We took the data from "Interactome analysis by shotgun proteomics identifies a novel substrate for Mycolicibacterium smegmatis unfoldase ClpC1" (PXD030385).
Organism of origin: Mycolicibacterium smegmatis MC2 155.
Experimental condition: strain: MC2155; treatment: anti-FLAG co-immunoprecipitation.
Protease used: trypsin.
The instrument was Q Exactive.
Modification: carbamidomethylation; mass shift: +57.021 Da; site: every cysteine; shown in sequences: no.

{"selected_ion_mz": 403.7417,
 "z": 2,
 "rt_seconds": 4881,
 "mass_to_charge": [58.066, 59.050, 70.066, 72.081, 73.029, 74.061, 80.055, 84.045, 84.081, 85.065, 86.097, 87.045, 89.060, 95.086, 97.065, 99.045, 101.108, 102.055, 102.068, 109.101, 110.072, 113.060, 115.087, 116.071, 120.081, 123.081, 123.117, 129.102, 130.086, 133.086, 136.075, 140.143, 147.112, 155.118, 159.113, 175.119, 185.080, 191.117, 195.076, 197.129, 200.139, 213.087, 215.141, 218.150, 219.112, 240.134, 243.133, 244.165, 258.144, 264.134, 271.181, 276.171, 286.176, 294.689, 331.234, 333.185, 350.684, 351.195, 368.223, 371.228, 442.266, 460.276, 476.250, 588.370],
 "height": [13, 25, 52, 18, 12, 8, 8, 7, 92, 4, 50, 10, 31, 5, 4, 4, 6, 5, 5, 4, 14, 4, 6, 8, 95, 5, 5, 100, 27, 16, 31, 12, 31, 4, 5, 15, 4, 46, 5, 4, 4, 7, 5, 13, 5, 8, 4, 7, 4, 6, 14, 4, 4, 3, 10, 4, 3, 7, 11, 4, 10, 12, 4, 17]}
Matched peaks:
147.11	y_1+ +K
218.15	y_2+ +A
331.23	y_3+ +L
460.28	y_4+ +E
588.37	y_5+ +K
294.69	y_5++
368.22	y_6++ +F
219.11	b_2+ +AF
476.25	b_4+ +KE
129.10	y_1-H2O+
130.09	y_1-NH3+
200.14	y_2-H2O+
442.27	y_4-H2O+
286.18	y_5-NH3++
191.12	a_2+
371.23	int KEL
84.05	Imm-E-H2O
84.08	Imm-K-NH3
86.10	Imm-L/I
101.11	Imm-K
102.06	Imm-E
120.08	Imm-F
Candidate peptides:
#1 AFKELAK | 99%
Modifications: none
Calculated monoisotopic mass: 805.4698 Da
Precursor mass error: -1.2 ppm
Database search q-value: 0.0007
Protein: Trigger factor (tig, A0R199)
Location: 31-37
Order not fixed by the main ion series: none